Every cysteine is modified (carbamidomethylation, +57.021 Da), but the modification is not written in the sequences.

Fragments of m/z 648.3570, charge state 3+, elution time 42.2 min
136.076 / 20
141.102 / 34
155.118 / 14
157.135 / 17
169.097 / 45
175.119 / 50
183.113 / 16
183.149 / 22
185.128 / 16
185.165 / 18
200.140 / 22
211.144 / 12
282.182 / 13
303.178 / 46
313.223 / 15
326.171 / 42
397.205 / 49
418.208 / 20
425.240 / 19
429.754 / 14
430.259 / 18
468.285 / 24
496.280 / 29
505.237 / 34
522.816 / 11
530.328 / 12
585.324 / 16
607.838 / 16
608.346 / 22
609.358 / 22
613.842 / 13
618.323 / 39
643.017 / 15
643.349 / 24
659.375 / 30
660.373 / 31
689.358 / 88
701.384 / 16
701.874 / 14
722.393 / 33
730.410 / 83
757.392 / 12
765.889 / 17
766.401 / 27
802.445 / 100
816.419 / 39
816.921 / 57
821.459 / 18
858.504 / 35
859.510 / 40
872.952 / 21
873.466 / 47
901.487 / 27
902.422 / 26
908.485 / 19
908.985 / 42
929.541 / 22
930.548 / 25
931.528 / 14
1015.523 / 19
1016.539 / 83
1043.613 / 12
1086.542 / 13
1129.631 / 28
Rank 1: KALTEADGDLAKAEELLR (high)
PTMs: none
Chemical formula: C83H143N23O30
Calculated mass: 1942.0371 Da
Mass error: +6.2 ppm
Precursor neutral mass: 1942.049 Da
Labelled peaks:
y6	730.410
y1	175.119
y7	858.504
y5	659.375
y8 13C	930.548
b2	200.140
y8	929.541
y11++	607.838
b2-NH3	183.113
b3	313.223
y7++	429.754
y4	530.328
Probable co-eluting peptide: APIDVLALSNGAR, charge 2, m/z 648.86; its peaks: b2 169.097, b3 282.182, y3 303.178, b4 397.205, b6 609.358

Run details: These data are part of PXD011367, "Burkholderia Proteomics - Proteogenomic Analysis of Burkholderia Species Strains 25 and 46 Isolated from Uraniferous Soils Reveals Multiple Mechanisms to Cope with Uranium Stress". Organism: Burkholderia sp. H5.7(2011). Conditions of this sample: strain: SRS-46; genome: SAMN08567954; material: cells; treatment: untreated (no uranium); dose: 0 µM uranium; time: 1 day; medium: 4 M medium with 0.04% yeast extract. Cleavage enzyme: trypsin. Spectrometer: Q Exactive.